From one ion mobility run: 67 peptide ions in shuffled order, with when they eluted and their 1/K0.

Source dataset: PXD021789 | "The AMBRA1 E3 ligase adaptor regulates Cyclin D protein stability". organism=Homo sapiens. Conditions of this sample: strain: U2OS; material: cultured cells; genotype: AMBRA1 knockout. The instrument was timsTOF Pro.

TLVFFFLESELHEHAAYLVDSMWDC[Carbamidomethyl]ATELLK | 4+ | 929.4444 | 46.9 min | 1.125
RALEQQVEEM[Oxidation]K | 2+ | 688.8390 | 5.6 min | 0.974
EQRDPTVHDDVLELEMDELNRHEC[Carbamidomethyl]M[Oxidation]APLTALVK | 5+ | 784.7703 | 27.5 min | 1.006
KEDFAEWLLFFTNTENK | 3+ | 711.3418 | 36.6 min | 0.886
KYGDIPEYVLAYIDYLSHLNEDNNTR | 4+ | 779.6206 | 40.3 min | 0.987
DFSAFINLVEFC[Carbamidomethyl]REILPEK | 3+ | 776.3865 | 39.4 min | 0.944
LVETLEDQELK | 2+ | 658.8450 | 15.8 min | 0.964
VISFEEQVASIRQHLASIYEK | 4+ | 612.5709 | 31.7 min | 0.910
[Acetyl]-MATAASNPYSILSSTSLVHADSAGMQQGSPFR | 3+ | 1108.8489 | 45.8 min | 1.126
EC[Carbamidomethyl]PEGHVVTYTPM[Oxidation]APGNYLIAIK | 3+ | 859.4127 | 24.3 min | 0.973
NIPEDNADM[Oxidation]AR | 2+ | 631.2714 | 5.3 min | 0.929
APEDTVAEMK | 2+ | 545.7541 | 9.0 min | 0.872
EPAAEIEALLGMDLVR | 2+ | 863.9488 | 36.2 min | 1.099
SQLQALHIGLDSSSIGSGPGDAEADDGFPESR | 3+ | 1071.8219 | 24.7 min | 1.064
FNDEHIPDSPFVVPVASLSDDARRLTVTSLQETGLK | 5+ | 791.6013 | 34.2 min | 1.019
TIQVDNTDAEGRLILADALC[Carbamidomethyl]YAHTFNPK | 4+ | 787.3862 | 33.7 min | 1.006
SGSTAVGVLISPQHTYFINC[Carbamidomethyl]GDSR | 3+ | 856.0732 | 23.6 min | 0.977
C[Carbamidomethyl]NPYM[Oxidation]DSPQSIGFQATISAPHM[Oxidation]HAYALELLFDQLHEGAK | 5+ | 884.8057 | 32.8 min | 1.066
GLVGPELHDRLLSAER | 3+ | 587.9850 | 18.3 min | 0.880
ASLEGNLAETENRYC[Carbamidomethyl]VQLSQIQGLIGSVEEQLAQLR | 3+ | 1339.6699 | 44.9 min | 1.236
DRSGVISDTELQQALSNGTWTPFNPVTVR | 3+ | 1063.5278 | 32.7 min | 1.079
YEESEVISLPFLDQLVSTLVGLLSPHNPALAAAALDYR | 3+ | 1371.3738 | 47.2 min | 1.259
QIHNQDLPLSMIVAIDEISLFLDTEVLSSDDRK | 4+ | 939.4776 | 46.9 min | 1.125
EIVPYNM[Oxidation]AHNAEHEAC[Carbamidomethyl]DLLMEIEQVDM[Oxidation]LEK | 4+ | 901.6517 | 33.8 min | 1.089
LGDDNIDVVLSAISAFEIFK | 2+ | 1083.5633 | 46.8 min | 1.238
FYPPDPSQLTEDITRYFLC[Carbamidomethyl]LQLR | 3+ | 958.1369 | 44.2 min | 1.034
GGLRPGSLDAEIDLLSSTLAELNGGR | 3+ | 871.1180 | 39.3 min | 1.051
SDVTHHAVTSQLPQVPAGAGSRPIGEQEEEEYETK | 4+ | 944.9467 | 17.7 min | 0.981
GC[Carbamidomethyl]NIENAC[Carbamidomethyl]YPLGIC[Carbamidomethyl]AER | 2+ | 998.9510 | 20.2 min | 1.162
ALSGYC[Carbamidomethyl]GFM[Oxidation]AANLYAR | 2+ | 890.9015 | 21.8 min | 1.103
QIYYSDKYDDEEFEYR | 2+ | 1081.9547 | 18.0 min | 1.187
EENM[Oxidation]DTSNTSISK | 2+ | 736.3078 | 0.5 min | 0.960
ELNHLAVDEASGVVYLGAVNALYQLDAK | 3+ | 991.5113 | 35.9 min | 1.208
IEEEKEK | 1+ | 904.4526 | 4.8 min | 1.260
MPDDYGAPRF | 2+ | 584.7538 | 17.4 min | 0.903
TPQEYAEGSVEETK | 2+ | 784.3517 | 9.8 min | 1.026
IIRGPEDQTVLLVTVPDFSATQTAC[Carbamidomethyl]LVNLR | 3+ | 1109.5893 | 33.9 min | 1.110
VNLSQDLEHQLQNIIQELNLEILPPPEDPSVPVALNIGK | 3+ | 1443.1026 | 46.9 min | 1.212
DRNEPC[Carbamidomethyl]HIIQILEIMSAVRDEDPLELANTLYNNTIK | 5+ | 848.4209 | 43.5 min | 1.074
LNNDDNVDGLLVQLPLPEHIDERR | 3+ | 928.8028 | 28.5 min | 1.005
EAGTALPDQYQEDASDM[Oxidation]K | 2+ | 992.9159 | 12.8 min | 1.130
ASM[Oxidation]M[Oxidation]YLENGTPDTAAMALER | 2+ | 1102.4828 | 20.3 min | 1.238
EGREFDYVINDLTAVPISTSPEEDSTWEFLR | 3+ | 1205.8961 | 36.0 min | 1.188
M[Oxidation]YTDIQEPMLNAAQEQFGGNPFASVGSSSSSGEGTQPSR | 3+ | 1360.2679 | 28.5 min | 1.192
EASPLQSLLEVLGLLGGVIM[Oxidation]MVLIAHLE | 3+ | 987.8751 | 47.9 min | 1.195
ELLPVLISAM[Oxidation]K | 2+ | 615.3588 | 25.3 min | 0.946
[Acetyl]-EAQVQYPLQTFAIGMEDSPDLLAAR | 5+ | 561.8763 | 24.0 min | 0.902
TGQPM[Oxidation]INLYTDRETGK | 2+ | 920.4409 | 14.1 min | 1.093
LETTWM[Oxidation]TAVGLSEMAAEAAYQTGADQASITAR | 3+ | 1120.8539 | 37.6 min | 1.145
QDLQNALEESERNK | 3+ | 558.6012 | 13.0 min | 0.859
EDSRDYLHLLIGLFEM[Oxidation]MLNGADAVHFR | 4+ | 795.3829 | 47.0 min | 1.015
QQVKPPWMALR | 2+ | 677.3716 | 9.8 min | 1.042
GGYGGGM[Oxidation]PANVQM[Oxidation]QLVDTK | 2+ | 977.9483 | 15.2 min | 1.142
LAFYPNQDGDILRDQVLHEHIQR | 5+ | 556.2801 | 22.9 min | 0.857
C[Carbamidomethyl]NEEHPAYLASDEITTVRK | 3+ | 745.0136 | 14.7 min | 0.988
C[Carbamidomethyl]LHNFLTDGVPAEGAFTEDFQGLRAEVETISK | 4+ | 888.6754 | 34.3 min | 1.104
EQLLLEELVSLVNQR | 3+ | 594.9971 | 40.8 min | 0.891
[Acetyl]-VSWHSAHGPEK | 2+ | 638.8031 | 6.2 min | 0.950
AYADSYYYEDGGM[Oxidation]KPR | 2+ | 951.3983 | 11.4 min | 1.197
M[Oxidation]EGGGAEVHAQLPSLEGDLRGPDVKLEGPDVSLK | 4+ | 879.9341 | 24.5 min | 1.051
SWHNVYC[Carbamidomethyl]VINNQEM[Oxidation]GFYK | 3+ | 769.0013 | 21.9 min | 0.916
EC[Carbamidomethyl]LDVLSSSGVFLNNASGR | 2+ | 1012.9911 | 26.0 min | 1.190
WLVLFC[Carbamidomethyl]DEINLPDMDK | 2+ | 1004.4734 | 35.7 min | 1.195
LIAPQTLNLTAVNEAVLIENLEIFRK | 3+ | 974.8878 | 39.5 min | 1.175
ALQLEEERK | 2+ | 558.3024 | 6.4 min | 0.896
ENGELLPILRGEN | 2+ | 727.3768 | 23.5 min | 1.001
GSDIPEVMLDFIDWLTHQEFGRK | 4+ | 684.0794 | 46.9 min | 0.927